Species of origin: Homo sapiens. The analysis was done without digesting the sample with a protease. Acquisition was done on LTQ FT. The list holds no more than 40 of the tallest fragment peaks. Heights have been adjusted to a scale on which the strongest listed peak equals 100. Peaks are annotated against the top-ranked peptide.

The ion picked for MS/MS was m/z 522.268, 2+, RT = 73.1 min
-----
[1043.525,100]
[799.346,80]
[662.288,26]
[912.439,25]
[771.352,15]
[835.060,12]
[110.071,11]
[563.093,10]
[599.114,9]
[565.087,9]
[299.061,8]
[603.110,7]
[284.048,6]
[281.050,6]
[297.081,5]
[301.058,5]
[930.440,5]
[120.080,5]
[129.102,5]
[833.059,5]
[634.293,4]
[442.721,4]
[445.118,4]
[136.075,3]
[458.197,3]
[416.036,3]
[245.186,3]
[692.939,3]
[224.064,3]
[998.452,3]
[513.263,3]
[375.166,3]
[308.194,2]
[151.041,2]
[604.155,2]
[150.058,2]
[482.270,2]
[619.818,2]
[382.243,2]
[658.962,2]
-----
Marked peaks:
245.186,y2 +LL
382.243,y3 +H
458.197,b4
662.288,b6 +GF
799.346,b7 +H
634.293,a6
771.352,a7
513.263,precursor-H2O^2
1043.525,precursor
110.071,H immonium
120.080,F immonium
Assignment: RADDGFHLL, very strong
Mods: none; Chemical formula: C46H70N14O14; Theoretical neutral mass: 1042.5196 Da; Intensity explained: 61%; Bonds covered: 3 of 8; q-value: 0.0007; Taxon: Homo sapiens; Observed mass: 1042.521 Da